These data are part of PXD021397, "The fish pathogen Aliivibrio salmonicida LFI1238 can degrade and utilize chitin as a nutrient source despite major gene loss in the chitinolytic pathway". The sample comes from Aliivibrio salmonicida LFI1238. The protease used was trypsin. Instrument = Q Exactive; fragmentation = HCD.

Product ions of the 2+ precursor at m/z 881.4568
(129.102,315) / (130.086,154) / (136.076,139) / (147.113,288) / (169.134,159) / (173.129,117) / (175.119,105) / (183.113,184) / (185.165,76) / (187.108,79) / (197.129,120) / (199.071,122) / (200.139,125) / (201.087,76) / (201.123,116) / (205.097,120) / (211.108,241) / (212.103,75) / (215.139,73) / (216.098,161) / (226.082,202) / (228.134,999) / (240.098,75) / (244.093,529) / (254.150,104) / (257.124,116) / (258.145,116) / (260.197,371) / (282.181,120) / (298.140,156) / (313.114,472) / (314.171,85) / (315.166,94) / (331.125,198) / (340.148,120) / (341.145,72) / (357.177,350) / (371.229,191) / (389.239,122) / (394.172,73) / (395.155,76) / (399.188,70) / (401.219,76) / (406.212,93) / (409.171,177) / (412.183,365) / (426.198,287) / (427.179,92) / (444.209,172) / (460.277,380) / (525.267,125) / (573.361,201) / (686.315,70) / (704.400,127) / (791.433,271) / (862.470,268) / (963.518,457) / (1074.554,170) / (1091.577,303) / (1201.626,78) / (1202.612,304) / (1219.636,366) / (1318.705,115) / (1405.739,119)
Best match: INESVQQTASMIAELK
Certainty: 0.99
Mods: none
Formula: C74H128N20O27S
Theoretical neutral mass: 1760.8978 Da
Intensity explained: 75%
Bond coverage: 14 of 15
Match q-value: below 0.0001
Taxon: Aliivibrio salmonicida
Precursor neutral mass: 1760.899 Da
Residues the ladder does not order: I1-N2
Ion assignments: 129.102 = y(1)-H2O, 130.086 = y(1)-NH3, 147.113 = y(1), 187.108 = int. SV, 200.139 = a(2), 201.087 = int. AE, 211.108 = b(2)-NH3, 216.098 = int. NE-CO, 226.082 = int. NE-H2O, 228.134 = b(2), 244.093 = int. NE, 257.124 = int. QQ, 260.197 = y(2), 313.114 = int. NES-H2O, 314.171 = int. IAE, 315.166 = int. SVQ, 331.125 = int. NES, 340.148 = b(3)-NH3, 357.177 = b(3), 371.229 = y(3)-H2O, 389.239 = y(3), 426.198 = b(4)-H2O, 427.179 = b(4)-NH3, 444.209 = b(4), 460.277 = y(4), 525.267 = b(5)-H2O, 573.361 = y(5), 704.400 = y(6), 791.433 = y(7), 862.470 = y(8), 963.518 = y(9), 1074.554 = y(10)-NH3, 1091.577 = y(10), 1201.626 = y(11)-H2O, 1202.612 = y(11)-NH3, 1219.636 = y(11), 1318.705 = y(12), 1405.739 = y(13)